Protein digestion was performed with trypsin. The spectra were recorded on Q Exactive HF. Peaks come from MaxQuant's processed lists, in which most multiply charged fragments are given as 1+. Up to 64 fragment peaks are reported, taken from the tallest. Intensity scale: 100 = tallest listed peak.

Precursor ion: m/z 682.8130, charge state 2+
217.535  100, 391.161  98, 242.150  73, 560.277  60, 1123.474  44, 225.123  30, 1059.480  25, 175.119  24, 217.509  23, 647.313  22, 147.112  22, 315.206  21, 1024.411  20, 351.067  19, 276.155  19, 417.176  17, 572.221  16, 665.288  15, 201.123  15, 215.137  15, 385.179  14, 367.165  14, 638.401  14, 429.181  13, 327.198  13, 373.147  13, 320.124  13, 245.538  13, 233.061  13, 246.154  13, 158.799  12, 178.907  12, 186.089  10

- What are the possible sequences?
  {"LQVDM(+15.99)DELEEK": "99%"}

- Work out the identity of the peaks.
  242.150 b2, 1123.474 y9, 225.123 b2-NH3, 1059.480 y9-CH4SO, 147.112 y1, 1024.411 y8, 276.155 y2